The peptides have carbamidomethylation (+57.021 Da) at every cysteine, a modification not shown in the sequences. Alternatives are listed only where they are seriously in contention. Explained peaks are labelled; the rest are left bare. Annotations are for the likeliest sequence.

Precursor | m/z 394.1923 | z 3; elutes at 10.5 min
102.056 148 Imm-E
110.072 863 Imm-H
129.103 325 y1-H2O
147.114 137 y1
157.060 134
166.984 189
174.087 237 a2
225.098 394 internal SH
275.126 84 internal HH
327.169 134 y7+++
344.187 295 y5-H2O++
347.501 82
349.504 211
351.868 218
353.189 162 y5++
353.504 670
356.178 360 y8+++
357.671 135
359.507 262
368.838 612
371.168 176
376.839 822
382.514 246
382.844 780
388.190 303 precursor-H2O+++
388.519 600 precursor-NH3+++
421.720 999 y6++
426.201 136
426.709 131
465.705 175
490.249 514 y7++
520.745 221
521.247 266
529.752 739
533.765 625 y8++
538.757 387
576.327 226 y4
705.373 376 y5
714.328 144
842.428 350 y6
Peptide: NSHHECIRK
Match confidence: 90%
PTMs: only the fixed ones | Molecular formula: C47H77N19O15S | Monoisotopic mass: 1179.5567 Da | Error: -1.4 ppm | Explained intensity: 51% | Protein match: Ankycorbin (RAI14, Q9P0K7) | Residues: 96-104 | Species: Homo sapiens | Residues the ladder does not order: C6-R8

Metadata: In terms of species, the sample is from Homo sapiens. Conditions of this sample: strain: HUVEC; material: endothelial cell lysate immunoprecipitate; treatment: VEGF; time: 60 min; method: nanoLC-MS/MS Q Exactive, label-free DDA. Digestion enzyme: trypsin. For these spectra the fragmentation method was HCD.